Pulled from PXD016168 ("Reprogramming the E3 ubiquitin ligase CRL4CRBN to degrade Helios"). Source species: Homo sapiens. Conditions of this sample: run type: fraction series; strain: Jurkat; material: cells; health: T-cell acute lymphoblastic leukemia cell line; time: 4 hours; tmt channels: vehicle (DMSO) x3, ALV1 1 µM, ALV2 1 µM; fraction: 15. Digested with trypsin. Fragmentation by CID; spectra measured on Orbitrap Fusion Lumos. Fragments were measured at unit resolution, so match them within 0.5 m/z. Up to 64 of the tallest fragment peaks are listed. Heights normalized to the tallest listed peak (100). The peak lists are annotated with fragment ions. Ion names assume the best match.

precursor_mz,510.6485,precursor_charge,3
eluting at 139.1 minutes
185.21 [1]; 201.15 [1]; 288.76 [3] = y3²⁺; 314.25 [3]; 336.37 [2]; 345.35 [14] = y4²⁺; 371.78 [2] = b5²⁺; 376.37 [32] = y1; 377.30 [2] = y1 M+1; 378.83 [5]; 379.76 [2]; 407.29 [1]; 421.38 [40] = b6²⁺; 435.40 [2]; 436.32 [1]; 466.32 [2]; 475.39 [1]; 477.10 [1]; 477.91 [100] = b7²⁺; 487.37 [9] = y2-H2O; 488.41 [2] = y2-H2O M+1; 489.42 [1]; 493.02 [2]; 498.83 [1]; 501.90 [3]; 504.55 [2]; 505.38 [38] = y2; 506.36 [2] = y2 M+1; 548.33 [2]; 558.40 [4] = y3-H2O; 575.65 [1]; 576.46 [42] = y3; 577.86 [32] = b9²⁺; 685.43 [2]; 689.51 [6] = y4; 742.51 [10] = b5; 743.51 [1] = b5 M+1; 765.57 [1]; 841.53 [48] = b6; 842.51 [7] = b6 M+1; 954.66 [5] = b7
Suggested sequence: [TMT6plex]-NLDIGVLAEK[TMT6plex]
Posterior probability: 99%
Modified residues: a TMT 6/10/11-plex tag on the N-terminus and a TMT 6/10/11-plex tag on K10
Formula: C63[13C]8H122N14[15N]2O20
Error: +0.4 ppm
Explained intensity: 91%
Bonds covered: 5 of 9
Measured neutral mass: 1528.924 Da